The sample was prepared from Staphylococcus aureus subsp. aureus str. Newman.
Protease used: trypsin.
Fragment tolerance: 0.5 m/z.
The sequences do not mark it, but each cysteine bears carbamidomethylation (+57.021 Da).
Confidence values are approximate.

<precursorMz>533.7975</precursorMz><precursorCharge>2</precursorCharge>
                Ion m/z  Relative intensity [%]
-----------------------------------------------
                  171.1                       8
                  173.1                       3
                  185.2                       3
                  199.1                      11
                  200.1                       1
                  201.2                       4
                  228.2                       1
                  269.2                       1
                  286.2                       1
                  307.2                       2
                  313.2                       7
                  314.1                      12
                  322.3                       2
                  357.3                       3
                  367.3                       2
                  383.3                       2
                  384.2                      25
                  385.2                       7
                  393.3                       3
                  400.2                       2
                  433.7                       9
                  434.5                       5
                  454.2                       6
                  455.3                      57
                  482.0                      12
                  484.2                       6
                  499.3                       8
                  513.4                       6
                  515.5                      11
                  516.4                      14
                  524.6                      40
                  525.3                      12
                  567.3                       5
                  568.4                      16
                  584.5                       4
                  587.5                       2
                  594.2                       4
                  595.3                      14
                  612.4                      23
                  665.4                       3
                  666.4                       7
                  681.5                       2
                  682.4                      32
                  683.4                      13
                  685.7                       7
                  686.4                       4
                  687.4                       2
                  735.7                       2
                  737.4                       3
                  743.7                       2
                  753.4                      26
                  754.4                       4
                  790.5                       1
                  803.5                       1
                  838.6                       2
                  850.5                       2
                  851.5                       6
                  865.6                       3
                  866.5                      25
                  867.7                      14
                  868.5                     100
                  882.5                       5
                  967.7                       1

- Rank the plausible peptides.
  VVDANIAAQR(+10.01) [very strong]

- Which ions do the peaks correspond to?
  y1 (185.2); y2 (313.2); y3 (384.2); y4 (455.3); y5 (568.4); y6 (682.4); y7 (753.4); y8 (868.5); b2 (199.1); b3 (314.1); b5 (499.3); b6 (612.4); b7 (683.4); b8 (754.4); b9 (882.5); y8-H2O (850.5); y8-NH3 (851.5); b6-NH3 (595.3); b7-NH3 (666.4); b8-NH3 (737.4); a2 (171.1); a3 (286.2); a4 (357.3); precursor-H2O(2+) (524.6)

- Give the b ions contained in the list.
  b2, b3, b5, b6, b7, b8 and b9.